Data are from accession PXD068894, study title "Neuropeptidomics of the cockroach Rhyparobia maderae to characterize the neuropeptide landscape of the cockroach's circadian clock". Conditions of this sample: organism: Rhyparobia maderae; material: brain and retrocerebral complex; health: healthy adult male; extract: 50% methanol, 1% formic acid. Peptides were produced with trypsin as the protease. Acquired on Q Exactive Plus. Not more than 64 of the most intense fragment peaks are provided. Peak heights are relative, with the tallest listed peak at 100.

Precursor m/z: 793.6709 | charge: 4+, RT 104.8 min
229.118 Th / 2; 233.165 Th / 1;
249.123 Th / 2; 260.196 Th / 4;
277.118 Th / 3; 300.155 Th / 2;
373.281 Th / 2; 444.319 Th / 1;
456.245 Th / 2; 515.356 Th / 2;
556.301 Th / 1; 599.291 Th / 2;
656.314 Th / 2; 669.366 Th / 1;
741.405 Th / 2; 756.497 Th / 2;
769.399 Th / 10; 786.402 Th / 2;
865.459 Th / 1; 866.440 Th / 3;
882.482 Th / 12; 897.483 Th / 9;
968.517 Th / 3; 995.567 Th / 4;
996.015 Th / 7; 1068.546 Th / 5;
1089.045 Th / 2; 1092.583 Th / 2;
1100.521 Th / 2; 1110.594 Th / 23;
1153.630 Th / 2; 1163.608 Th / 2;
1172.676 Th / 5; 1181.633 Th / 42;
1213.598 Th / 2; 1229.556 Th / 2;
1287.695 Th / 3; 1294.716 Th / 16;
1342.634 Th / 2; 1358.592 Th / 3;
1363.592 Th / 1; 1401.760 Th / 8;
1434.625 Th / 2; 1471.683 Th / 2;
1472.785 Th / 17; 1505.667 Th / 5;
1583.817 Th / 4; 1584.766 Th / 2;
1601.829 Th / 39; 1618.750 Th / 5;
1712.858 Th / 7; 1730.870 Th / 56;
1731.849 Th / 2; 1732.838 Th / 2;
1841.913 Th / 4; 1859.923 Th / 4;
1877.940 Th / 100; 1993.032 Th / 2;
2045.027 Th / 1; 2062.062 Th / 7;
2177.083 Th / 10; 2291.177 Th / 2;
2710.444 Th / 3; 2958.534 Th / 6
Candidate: NVTFHGILLDALFEEANDSWREVAALLK (confident)
Mass error: +4.6 ppm | Matched intensity: 85% | Bonds covered: 19 of 27 | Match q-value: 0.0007 | Order not shown by the fragments: N1-V2, T3-H5, S19-V23, L27-K28
Peak labels:
y(2): 260.196
y(3): 373.281
y(4): 444.319
y(5): 515.356
y(10): 1172.676
y(11): 1287.695
y(12): 1401.760
y(13): 1472.785
y(14): 1601.829
y(15): 1730.870
y(16): 1877.940
y(17)^2: 996.015
y(18): 2062.062
y(19): 2177.083
y(19)^2: 1089.045
y(26): 2958.534
b(5): 599.291
b(6): 656.314
b(7): 769.399
b(8): 882.482
b(9): 995.567
b(10): 1110.594
b(11): 1181.633
b(12): 1294.716
y(14)-H2O: 1583.817
y(15)-H2O: 1712.858
y(16)-H2O: 1859.923
y(18)-NH3: 2045.027
b(8)-NH3: 865.459
b(10)-H2O: 1092.583
a(7): 741.405
a(11): 1153.630
LD internal: 229.118
TF internal: 249.123
FE internal: 277.118
LDA internal: 300.155